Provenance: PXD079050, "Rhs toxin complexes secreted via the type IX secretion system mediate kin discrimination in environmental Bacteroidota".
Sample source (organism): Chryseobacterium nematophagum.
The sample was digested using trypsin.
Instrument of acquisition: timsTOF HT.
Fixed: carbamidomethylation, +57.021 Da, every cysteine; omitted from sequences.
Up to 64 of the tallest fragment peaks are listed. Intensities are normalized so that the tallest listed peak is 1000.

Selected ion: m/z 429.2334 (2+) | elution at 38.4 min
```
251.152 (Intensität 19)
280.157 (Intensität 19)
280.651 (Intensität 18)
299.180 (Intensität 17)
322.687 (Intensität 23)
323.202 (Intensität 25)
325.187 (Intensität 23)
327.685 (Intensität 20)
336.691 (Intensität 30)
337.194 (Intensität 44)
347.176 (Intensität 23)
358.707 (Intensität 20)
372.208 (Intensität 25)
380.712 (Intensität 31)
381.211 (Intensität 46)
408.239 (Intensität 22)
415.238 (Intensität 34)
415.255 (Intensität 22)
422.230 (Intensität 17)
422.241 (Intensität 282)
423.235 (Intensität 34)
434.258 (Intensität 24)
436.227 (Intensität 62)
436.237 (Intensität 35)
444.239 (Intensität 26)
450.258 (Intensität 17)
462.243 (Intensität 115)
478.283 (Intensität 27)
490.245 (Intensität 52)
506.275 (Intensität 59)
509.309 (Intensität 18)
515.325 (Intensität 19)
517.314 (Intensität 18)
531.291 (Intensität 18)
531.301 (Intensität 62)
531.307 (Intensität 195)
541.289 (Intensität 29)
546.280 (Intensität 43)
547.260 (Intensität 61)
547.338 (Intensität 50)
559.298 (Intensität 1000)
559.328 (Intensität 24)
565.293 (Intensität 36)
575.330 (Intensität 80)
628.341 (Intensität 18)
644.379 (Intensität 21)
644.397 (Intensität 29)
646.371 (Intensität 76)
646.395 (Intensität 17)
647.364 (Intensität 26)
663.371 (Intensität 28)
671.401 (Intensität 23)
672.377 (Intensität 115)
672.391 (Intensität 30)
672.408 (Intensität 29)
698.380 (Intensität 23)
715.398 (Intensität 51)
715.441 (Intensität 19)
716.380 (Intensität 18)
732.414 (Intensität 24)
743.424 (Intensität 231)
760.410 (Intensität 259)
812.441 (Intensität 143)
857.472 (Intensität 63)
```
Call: NAIHKM[Oxidation]K
Estimated confidence: 0.80
Runners-up: another sequence or form, probability 0.20
Neutral mass: 856.452 Da
Annotation:
```
251.152 (Intensität 19) "?"
280.157 (Intensität 19) "y4++"
280.651 (Intensität 18) "?"
299.180 (Intensität 17) "?"
322.687 (Intensität 23) "?"
323.202 (Intensität 25) "?"
325.187 (Intensität 23) "?"
327.685 (Intensität 20) "?"
336.691 (Intensität 30) "y5++"
337.194 (Intensität 44) "?"
347.176 (Intensität 23) "b6-H2O++"
358.707 (Intensität 20) "?"
372.208 (Intensität 25) "y6++"
380.712 (Intensität 31) "?"
381.211 (Intensität 46) "?"
408.239 (Intensität 22) "?"
415.238 (Intensität 34) "?"
415.255 (Intensität 22) "?"
422.230 (Intensität 17) "?"
422.241 (Intensität 282) "y3+"
423.235 (Intensität 34) "?"
434.258 (Intensität 24) "?"
436.227 (Intensität 62) "b4+"
436.237 (Intensität 35) "?"
444.239 (Intensität 26) "?"
450.258 (Intensität 17) "?"
462.243 (Intensität 115) "?"
478.283 (Intensität 27) "?"
490.245 (Intensität 52) "?"
506.275 (Intensität 59) "?"
509.309 (Intensität 18) "?"
515.325 (Intensität 19) "?"
517.314 (Intensität 18) "?"
531.291 (Intensität 18) "?"
531.301 (Intensität 62) "?"
531.307 (Intensität 195) "?"
541.289 (Intensität 29) "y4-H2O+"
546.280 (Intensität 43) "?"
547.260 (Intensität 61) "?"
547.338 (Intensität 50) "?"
559.298 (Intensität 1000) "y4+"
559.328 (Intensität 24) "?"
565.293 (Intensität 36) "?"
575.330 (Intensität 80) "?"
628.341 (Intensität 18) "?"
644.379 (Intensität 21) "?"
644.397 (Intensität 29) "?"
646.371 (Intensität 76) "?"
646.395 (Intensität 17) "?"
647.364 (Intensität 26) "?"
663.371 (Intensität 28) "?"
671.401 (Intensität 23) "?"
672.377 (Intensität 115) "?"
672.391 (Intensität 30) "y5+"
672.408 (Intensität 29) "?"
698.380 (Intensität 23) "?"
715.398 (Intensität 51) "?"
715.441 (Intensität 19) "?"
716.380 (Intensität 18) "?"
732.414 (Intensität 24) "?"
743.424 (Intensität 231) "y6+"
760.410 (Intensität 259) "?"
812.441 (Intensität 143) "?"
857.472 (Intensität 63) "?"
```